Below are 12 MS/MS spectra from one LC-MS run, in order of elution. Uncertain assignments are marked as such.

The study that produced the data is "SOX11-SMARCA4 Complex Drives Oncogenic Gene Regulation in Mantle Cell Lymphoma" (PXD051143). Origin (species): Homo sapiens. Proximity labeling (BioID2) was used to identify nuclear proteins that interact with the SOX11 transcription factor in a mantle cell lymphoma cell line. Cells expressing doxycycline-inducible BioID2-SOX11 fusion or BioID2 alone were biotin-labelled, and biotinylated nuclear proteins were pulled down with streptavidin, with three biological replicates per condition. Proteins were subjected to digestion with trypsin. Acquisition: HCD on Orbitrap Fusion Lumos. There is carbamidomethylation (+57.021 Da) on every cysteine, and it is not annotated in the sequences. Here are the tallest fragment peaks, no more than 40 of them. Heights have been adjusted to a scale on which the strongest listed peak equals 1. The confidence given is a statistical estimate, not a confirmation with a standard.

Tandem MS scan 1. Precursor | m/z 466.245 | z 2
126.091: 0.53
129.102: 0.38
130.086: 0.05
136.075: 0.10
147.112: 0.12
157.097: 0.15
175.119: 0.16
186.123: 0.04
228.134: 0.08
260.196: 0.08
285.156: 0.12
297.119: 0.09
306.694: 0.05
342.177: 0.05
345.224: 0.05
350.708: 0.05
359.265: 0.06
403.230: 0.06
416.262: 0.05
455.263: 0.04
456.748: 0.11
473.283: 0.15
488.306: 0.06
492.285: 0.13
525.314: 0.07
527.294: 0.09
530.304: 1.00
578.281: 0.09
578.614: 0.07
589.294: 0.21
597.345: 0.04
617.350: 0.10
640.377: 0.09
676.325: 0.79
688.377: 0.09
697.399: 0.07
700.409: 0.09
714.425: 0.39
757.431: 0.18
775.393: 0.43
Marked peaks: a2 = 129.102 | b2 = 157.097 | y1 = 175.119 | y3 = 403.230 | y5 = 589.294 | y6 = 676.325 | y7 = 775.393
Possible sequences:
  GVVSGEVER (confidence 99%)
Chemical formula: C38H66N12O15 | Calculated monoisotopic mass: 930.4771 Da | Share of listed intensity explained: 33% | Cleavages seen: 5 of 8 | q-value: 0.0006

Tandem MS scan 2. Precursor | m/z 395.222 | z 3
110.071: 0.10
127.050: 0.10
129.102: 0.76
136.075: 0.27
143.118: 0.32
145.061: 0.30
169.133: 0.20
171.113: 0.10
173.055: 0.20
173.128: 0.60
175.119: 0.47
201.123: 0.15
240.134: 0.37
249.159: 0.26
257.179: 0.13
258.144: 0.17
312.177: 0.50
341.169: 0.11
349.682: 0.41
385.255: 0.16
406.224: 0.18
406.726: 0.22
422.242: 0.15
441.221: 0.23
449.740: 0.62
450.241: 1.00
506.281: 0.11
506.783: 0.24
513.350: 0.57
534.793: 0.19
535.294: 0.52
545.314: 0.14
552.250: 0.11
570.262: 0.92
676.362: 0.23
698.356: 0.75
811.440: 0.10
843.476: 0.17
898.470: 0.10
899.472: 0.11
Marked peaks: b2-H2O = 127.050 | b2 = 145.061 | y1 = 175.119 | y7^2 = 422.242 | y4 = 545.314 | y7 = 843.476
Possible sequences:
  GSPVNALQNKR (confidence 90%)
Chemical formula: C49H86N18O16 | Calculated monoisotopic mass: 1182.6469 Da | Share of listed intensity explained: 11% | Cleavages seen: 4 of 10 | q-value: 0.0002

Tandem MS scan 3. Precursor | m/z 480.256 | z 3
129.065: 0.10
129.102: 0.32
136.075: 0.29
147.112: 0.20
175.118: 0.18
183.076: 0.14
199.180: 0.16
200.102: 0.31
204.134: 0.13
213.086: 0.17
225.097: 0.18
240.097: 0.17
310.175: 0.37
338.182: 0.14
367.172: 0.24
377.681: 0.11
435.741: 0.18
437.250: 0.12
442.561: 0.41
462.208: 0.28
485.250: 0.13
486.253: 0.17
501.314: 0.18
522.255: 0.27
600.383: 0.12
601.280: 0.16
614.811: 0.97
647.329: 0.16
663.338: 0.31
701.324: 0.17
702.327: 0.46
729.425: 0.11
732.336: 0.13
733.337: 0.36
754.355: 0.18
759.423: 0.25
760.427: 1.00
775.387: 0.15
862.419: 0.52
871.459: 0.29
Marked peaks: y1-H2O = 129.102 | y1 = 147.112 | y2 = 204.134 | y12^3 = 442.561 | y11^2 = 614.811 | y12^2 = 663.338
Possible sequences:
  LPPREEAELAEGK (confidence 90%)
Chemical formula: C62H103N17O22 | Calculated monoisotopic mass: 1437.7464 Da | Share of listed intensity explained: 23% | Cleavages seen: 4 of 12 | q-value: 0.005

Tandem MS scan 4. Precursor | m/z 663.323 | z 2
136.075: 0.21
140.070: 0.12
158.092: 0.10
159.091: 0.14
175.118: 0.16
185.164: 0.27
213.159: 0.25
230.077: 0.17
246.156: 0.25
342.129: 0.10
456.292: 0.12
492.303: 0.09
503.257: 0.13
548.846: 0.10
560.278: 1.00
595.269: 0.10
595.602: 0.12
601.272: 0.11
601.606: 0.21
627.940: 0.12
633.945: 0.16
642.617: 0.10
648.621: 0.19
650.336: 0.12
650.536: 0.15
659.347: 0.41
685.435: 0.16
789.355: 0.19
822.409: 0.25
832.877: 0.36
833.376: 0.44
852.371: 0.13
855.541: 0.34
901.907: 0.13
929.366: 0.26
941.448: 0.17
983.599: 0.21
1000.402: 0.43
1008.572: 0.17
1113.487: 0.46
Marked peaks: immonium Y = 136.075 | a2 = 185.164 | b2 = 213.159 | y7 = 929.366 | y8 = 1000.402 | y9 = 1113.487
Possible sequences:
  VILATENDYCK (confidence 90%)
Chemical formula: C57H92N14O20S | Calculated monoisotopic mass: 1324.6333 Da | Share of listed intensity explained: 21% | Cleavages seen: 3 of 10 | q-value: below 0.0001

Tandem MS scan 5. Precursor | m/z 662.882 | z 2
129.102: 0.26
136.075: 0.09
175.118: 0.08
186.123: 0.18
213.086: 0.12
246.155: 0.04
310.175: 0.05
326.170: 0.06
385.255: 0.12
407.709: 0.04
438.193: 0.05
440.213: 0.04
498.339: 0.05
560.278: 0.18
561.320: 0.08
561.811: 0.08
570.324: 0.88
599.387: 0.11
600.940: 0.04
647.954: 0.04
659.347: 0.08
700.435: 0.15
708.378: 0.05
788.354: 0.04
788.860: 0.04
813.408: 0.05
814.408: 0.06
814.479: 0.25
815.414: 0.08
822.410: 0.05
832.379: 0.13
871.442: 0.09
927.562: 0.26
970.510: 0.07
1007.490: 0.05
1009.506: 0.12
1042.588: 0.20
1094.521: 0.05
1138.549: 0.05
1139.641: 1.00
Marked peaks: y1 = 175.118 | b2 = 186.123 | int PD = 213.086 | int PDL = 326.170 | y3 = 385.255 | int PDLN = 440.213 | y4 = 498.339 | y10-H2O^2 = 561.320 | y10-NH3^2 = 561.811 | y10^2 = 570.324 | y5 = 599.387 | y6 = 700.435 | y7 = 814.479 | y8 = 927.562 | y9 = 1042.588 | y10 = 1139.641
Possible sequences:
  GKPDLNTTLPIR (confidence 99%)
Chemical formula: C58H101N17O18 | Calculated monoisotopic mass: 1323.7510 Da | Share of listed intensity explained: 67% | Cleavages seen: 9 of 11 | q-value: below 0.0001

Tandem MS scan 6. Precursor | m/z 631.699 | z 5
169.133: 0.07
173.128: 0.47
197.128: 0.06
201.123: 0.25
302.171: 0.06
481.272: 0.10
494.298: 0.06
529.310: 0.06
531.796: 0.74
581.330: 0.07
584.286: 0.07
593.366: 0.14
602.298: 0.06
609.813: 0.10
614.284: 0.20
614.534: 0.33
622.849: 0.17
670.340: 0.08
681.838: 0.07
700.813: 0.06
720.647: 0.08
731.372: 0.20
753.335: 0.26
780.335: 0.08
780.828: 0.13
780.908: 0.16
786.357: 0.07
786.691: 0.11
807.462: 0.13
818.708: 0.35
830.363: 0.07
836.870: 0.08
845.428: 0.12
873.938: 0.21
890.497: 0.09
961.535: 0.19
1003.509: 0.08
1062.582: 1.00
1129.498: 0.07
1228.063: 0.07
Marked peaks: a2 = 173.128 | b2 = 201.123 | b7-H2O = 584.286 | b7 = 602.298 | y19^3 = 753.335 | y20^3 = 786.357 | y20^3 isotope = 786.691 | y21^3 = 818.708 | y14^2 = 836.870 | y19^2 = 1129.498
Possible sequences:
  SIMAAAGVPVVEGYHGEDQSDQCLKEHAR (confidence 60%)

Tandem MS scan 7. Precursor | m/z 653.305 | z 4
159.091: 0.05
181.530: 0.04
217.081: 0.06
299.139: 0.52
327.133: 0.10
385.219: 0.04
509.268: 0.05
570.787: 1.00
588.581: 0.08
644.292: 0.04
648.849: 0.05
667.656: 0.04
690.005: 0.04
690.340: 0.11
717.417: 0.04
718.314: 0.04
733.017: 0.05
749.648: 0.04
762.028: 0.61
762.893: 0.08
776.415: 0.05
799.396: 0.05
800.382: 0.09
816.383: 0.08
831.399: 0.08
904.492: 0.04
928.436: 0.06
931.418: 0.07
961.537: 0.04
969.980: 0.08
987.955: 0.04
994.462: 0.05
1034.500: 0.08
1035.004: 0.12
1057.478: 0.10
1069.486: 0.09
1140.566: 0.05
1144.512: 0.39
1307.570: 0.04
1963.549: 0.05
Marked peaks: int SE = 217.081 | a2 = 299.139 | b2 = 327.133 | int DLR = 385.219 | y9^2 = 570.787 | y17^3 = 690.005 | int PGRDYE = 718.314 | y18^3 = 733.017 | y19^3 = 762.028 | y12^2 = 762.893 | y20^3 = 816.383 | y16^2 = 969.980 | y17^2 = 1034.500 | y17^2 isotope = 1035.004 | y9 = 1140.566
Possible sequences:
  YYSEEAEVDLRDPGRDYELYK (confidence 90%)
Chemical formula: C116H168N28O41 | Calculated monoisotopic mass: 2609.1922 Da | Share of listed intensity explained: 63% | Cleavages seen: 7 of 20 | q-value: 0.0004

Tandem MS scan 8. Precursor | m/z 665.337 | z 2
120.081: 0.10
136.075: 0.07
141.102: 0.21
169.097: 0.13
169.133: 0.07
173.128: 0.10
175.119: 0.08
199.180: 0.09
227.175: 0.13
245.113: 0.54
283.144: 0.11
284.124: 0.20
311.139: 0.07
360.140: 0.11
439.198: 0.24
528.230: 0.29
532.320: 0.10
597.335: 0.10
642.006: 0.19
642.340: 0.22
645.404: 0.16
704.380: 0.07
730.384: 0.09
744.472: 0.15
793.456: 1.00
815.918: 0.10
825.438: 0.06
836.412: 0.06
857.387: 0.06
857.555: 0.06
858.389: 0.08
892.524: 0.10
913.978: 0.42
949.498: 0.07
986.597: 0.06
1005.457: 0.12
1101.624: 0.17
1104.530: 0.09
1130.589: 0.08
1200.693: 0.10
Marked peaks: immonium F = 120.081 | y2 = 245.113 | y3 = 360.140 | y5 = 528.230 | y8-H2O = 836.412
Possible sequences:
  LFQSNLVPADPE (confidence 90%)
Chemical formula: C60H92N14O20 | Calculated monoisotopic mass: 1328.6612 Da | Share of listed intensity explained: 18% | Cleavages seen: 3 of 11 | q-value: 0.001

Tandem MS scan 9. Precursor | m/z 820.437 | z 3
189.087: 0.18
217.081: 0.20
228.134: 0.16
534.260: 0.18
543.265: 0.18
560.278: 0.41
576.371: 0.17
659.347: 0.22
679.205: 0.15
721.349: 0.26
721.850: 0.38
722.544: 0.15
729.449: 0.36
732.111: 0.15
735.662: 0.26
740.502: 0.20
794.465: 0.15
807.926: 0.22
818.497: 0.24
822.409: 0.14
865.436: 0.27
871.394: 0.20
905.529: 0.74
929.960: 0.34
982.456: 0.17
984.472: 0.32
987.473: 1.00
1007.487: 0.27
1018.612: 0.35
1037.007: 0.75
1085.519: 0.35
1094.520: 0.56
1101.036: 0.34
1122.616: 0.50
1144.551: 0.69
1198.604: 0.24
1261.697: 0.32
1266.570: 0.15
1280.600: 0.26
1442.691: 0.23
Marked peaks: a2 = 189.087 | b2 = 217.081 | b10-H2O^2 = 534.260 | b10^2 = 543.265 | y5 = 576.371 | b13^2 = 721.349 | b13^2 isotope = 721.850 | y7 = 818.497 | b8 = 871.394 | y8 = 905.529 | b9 = 984.472 | y9 = 1018.612 | b10 = 1085.519 | b11 = 1198.604 | y11 = 1261.697
Possible sequences:
  SESGERPQITINEISEITSIKK (confidence 90%)
Chemical formula: C104H179N29O39 | Calculated monoisotopic mass: 2458.2915 Da | Share of listed intensity explained: 35% | Cleavages seen: 9 of 21 | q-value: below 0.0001

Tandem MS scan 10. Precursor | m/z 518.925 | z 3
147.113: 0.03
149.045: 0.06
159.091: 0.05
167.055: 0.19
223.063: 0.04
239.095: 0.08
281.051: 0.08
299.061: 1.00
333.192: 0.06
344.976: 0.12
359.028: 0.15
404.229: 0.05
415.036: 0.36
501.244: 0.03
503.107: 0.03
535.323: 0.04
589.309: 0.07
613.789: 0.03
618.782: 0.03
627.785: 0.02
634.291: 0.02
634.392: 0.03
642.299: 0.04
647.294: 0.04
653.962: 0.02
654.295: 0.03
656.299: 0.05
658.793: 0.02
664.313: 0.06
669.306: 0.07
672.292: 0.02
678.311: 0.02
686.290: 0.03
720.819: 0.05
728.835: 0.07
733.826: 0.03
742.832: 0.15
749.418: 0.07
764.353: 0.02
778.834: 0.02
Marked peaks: y1 = 147.113 | y4 = 535.323 | y5 = 634.392 | y6 = 749.418
Possible sequences:
  AFCADQLDVFLQK (confidence 90%)
Chemical formula: C70H107N17O21S | Calculated monoisotopic mass: 1553.7548 Da | Share of listed intensity explained: 5% | Cleavages seen: 4 of 12 | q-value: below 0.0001

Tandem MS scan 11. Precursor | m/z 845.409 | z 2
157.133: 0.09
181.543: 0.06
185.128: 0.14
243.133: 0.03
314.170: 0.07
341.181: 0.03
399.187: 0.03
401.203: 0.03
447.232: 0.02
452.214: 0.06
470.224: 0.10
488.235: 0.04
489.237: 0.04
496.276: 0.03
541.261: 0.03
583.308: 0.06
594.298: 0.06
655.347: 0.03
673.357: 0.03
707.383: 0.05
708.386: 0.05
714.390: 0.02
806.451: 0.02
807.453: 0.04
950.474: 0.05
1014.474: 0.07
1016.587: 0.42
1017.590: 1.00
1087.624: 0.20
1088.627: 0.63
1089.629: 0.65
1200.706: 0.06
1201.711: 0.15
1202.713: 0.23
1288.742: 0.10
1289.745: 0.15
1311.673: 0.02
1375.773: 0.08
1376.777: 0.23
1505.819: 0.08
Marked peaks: y8-CH4SO = 950.474 | y8 = 1014.474 | y11-CH4SO = 1311.673
Possible sequences:
  WQFTLPMM[Oxidation]STLYR (confidence 30%)
  WQFTLPM[Oxidation]MSTLYR (confidence 25%)
Likely interfering peptide: ALESSIAPIVIFASNR, 2+, precursor 844.47. Ions: b2 = 185.128 | b3 = 314.170 | b4 = 401.203 | y4 = 447.232 | b5 = 488.235 | y5 = 594.298 | y6 = 707.383 | y7 = 806.451 | y9 = 1016.587 | y10 = 1087.624 | y11 = 1200.706

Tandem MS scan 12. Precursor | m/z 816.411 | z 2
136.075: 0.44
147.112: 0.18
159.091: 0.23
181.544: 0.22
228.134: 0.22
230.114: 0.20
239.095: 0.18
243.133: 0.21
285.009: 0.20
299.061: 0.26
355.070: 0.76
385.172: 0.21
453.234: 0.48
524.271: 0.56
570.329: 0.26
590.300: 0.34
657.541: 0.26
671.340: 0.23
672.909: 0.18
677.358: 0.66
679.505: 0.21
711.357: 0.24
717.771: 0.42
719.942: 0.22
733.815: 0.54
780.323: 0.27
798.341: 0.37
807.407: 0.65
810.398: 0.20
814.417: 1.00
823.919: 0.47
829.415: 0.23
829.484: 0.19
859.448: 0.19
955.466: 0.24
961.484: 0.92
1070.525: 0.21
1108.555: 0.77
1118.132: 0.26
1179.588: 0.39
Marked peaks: int TQ = 230.114 | int LE = 243.133 | b4 = 453.234 | b5 = 524.271 | y10^2 = 590.300 | b6 = 671.340 | y6 = 677.358 | y12^2 = 711.357 | p-H2O^2 = 807.407 | y7 = 814.417 | b8 = 955.466 | y8 = 961.484 | y9 = 1108.555 | y10 = 1179.588
Possible sequences:
  [Gln->pyro-Glu]-QVLEAFFHTQSSVR (confidence 90%)
Chemical formula: C74H110N20O22 | Calculated monoisotopic mass: 1630.8104 Da | Share of listed intensity explained: 48% | Cleavages seen: 6 of 13 | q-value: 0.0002